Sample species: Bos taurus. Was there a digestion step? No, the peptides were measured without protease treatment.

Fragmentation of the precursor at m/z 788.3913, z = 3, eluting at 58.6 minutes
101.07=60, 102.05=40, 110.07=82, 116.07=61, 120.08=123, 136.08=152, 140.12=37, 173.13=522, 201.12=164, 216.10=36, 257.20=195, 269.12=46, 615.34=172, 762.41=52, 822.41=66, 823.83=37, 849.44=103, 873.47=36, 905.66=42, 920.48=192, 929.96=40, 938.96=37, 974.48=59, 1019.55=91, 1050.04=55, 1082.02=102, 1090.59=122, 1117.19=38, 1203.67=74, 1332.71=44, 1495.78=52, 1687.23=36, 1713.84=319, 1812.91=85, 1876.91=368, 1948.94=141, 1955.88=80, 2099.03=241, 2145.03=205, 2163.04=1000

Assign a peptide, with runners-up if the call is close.
TVGGTAYAM(ox)YELAVASFPKKQD [0.99]

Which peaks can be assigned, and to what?
Q immonium at 101.07 | E immonium at 102.05 | F immonium at 120.08 | Y immonium at 136.08 | a2 at 173.13 | b2 at 201.12 | internal GGT at 216.10 | internal KK at 257.20 | y5 at 615.34 | y6 at 762.41 | y7 at 849.44 | y8 at 920.48 | y16-H2O++ at 929.96 | y16++ at 938.96 | y17++ at 974.48 | y9 at 1019.55 | y20++ at 1082.02 | y10 at 1090.59 | y11 at 1203.67 | y12 at 1332.71 | y13 at 1495.78 | y15 at 1713.84 | y16-CH4SO at 1812.91 | y16 at 1876.91 | y20-CH4SO at 2099.03 | y20-H2O at 2145.03 | y20 at 2163.04

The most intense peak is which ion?
The signal at m/z 2163.04 is annotated y20: the last 20 residues (GGTAYAMYELAVASFPKKQD), charge 1+.

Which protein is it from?
Cytochrome c oxidase subunit 7A2, mitochondrial (COX7A2, P13184), residues 62 to 83.

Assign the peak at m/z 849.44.
The identity of the m/z 849.44 peak is y7: the last 7 residues (SFPKKQD), charge 1+.